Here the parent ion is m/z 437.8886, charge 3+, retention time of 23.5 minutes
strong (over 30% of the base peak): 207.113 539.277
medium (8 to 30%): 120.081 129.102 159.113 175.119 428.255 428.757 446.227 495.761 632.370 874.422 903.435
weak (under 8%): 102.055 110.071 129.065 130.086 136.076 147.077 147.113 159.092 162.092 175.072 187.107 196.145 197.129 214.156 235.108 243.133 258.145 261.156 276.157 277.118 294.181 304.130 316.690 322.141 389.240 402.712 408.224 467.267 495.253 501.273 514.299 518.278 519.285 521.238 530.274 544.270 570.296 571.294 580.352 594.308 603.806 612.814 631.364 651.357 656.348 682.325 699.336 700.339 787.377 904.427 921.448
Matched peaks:
imm(F) 120.081
int(SV-CO) 159.113
y1 175.119
int(SV) 187.107
a2 207.113
b2 235.108
b3-H2O 304.130
b3 322.141
y6++ 402.712
y7++ 446.227
y8++ 495.761
y9-H2O++ 530.274
y9++ 539.277
y10-H2O++ 603.806
y10++ 612.814
y5-NH3 656.348
y7-NH3 874.422
Plausible peptides:
- SFSVSMNRLDR | 0.99
PTMs: none; Share of listed intensity explained: 59%; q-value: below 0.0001; Organism: Cellulophaga lytica; Measured neutral mass: 1310.644 Da

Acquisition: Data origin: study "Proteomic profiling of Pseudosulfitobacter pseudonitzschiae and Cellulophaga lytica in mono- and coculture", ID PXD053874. Organisms in this study: Cellulophaga lytica and Pseudosulfitobacter pseudonitzschiae. Sample details: material: cells from agar colonies; medium: RMAR agar (1.2% agar). The peptides result from digestion with trypsin. The peptide ions were fragmented by HCD; the mass spectrometer was Orbitrap Exploris 480.